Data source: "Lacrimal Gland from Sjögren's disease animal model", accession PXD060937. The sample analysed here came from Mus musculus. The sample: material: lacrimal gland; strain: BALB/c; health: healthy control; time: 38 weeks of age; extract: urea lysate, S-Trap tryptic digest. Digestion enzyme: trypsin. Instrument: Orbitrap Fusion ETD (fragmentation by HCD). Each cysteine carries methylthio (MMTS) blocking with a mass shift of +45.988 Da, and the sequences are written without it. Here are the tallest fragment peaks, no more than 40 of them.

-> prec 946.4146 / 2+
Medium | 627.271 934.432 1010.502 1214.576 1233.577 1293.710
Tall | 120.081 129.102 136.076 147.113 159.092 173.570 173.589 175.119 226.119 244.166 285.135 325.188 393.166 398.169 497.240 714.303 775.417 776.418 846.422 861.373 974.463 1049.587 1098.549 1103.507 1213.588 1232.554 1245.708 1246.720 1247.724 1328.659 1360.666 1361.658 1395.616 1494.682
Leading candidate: GDPQVYEELFSYACPK
Confidence: near certain
Chemical formula: C85H122N18O27S2
Error: -1.1 ppm
Matched intensity: 42%
Species: Mus musculus
Measured neutral mass: 1890.815 Da
Order taken from the database: G1-Q4, Y12-A13
Ions assigned:
m/z 120.081: immonium F
m/z 129.102: y1-H2O
m/z 136.076: immonium Y
m/z 147.113: y1
m/z 244.166: y2
m/z 325.188: int. PQV
m/z 393.166: y3
m/z 398.169: b4
m/z 497.240: b5
m/z 627.271: y5
m/z 714.303: y6
m/z 861.373: y7
m/z 974.463: y8
m/z 1103.507: y9
m/z 1232.554: y10
m/z 1395.616: y11
m/z 1494.682: y12